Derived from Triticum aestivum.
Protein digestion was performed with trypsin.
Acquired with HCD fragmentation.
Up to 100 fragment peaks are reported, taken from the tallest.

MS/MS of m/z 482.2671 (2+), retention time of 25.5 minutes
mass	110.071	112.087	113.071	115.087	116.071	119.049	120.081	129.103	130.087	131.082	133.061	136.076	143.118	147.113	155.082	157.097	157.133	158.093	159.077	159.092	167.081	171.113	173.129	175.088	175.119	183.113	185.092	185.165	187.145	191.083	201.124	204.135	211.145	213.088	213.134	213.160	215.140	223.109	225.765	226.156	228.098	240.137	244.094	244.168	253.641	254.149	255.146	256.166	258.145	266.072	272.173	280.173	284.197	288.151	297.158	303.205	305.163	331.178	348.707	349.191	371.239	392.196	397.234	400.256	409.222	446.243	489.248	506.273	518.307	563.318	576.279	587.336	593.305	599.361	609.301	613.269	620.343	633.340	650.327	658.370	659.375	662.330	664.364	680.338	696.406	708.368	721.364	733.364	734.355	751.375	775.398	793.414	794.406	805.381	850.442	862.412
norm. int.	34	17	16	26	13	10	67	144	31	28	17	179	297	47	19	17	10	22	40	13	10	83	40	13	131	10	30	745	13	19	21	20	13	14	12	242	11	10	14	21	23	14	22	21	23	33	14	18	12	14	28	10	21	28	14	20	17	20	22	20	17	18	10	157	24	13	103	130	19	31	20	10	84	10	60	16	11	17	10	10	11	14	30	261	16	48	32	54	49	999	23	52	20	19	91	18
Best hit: LVASSPSFR [very strong]
Share of listed intensity explained: 68% | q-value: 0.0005 | Precursor neutral mass: 962.520 Da
Fragment ions: imm. R-NH3 (112.087), imm. F (120.081), int AS-CO (131.082), int VA-CO (143.118), int SP-CO (157.097), y1-NH3 (158.093), int AS (159.077), int SP-H2O (167.081), int VA (171.113), y1 (175.119), int SP (185.092), a2 (185.165), b2 (213.160), int VAS-H2O (240.137), y4++ (253.641), int VAS (258.145), b3 (284.197), y5-H2O++ (288.151), y5++ (297.158), y2-NH3 (305.163), y3-NH3 (392.196), y3 (409.222), y4-NH3 (489.248), y4 (506.273), y5-NH3 (576.279), y5 (593.305), y6-H2O (662.330), y6 (680.338), y7-H2O (733.364), y7-NH3 (734.355), y7 (751.375), y8 (850.442)